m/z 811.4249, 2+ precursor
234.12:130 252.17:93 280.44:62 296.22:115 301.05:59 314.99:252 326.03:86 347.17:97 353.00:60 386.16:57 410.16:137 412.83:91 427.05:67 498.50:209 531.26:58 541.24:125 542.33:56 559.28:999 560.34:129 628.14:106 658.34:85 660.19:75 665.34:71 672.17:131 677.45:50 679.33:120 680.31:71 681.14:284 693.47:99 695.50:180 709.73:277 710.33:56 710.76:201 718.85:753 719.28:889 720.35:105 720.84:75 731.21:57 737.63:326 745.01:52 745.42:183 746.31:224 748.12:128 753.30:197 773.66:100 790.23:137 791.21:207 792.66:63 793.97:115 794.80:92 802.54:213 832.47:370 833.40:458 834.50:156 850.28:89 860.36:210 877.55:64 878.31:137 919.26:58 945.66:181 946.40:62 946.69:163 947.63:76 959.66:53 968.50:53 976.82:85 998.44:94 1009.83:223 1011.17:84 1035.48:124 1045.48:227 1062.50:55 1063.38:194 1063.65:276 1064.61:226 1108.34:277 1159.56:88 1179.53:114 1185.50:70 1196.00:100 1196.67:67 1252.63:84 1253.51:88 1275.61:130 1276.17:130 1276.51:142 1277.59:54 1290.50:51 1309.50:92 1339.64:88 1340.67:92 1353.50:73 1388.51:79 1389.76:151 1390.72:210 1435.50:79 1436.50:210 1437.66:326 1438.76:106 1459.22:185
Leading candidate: GKPSGSYLSSVPDISK
Match confidence: near certain, 99%
Other contenders: nothing close
Theoretical neutral mass: 1620.8359 Da
Precursor error: -0.4 ppm
Explained intensity: 39%
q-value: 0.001
Observed mass: 1620.835 Da
Labelled peaks: 234.12 [y2], 347.17 [y3], 559.28 [y5], 658.34 [y6], 745.42 [y7], 832.47 [y8], 945.66 [y9], 1108.34 [y10], 1252.63 [y12], 1339.64 [y13], 1436.50 [y14], 719.28 [y14++], 427.05 [b5], 677.45 [b7], 790.23 [b8], 877.55 [b9], 1063.65 [b11], 1275.61 [b13], 1388.51 [b14], 541.24 [y5-H2O], 353.00 [b4-NH3], 410.16 [b5-NH3], 660.19 [b7-NH3], 860.36 [b9-NH3], 946.40 [b10-H2O], 1045.48 [b11-H2O], 802.54 [precursor-H2O++], 560.34 [y5 isotope], 1064.61 [b11 isotope], 1340.67 [y13 isotope]

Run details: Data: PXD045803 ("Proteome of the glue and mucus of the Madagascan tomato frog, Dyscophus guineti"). The sample comes from Dyscophus guineti. Secretions in water, C8 Sep-Pak cleanup, lyophilised, urea/DTT lysis, reduction, alkylation, trypsin digest, C18 desalting; nano-LC C18 PepMap gradient on Ultimate 3000 with Q Exactive Orbitrap, label-free DDA. Experimental condition: time: adult. Digest: trypsin. The experiment used Q Exactive as its mass spectrometer. The fragment scans are low resolution (about ±0.5 m/z).